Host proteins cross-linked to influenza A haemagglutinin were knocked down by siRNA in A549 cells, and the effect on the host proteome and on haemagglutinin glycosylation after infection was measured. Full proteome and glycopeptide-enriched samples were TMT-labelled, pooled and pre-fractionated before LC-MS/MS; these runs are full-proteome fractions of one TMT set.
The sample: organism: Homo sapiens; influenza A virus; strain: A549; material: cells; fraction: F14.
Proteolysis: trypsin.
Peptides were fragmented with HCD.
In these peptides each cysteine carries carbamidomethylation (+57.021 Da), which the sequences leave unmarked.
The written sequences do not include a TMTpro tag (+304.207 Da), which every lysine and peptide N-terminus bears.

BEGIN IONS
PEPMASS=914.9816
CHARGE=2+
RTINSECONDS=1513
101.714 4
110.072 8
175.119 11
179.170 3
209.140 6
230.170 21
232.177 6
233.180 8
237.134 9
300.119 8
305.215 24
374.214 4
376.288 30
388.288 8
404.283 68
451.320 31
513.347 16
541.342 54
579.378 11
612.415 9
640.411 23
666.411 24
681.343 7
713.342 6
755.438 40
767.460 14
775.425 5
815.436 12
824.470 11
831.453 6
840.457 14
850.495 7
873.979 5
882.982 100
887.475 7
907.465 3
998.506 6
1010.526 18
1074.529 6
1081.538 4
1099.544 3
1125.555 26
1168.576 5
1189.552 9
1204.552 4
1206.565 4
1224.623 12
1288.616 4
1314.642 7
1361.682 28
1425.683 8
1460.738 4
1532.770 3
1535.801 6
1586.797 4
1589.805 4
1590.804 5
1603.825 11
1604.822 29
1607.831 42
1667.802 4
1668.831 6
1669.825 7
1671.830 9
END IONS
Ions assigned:
y1 +K	451.32
y2 +Q	579.38
y3 +S	666.41
y4 +T	767.46
y6 +CM(ox)	1074.53
y7 +D	1189.55
y8 +V	1288.62
y9 +H	1425.68
y9^2+	713.34
b1 +V	404.28
b2 +H	541.34
b3 +V	640.41
b4 +D	755.44
y5-64	850.50
y6-64	1010.53
y7-64	1125.56
y8-64	1224.62
y9-64	1361.68
y9-64^2+	681.34
b6-64	998.51
b9-64	1314.64
a1	376.29
a2	513.35
a3	612.42
precursor-64^2+	882.98
internal HV-28	209.14
internal HV	237.13
Imm-H	110.07
intact tag	305.22
Call: VHVDCM(ox)TSQK
Probability: 99%
Formula: C64[13C]14H131N17[15N]4O24S2
Precursor mass error: +1.0 ppm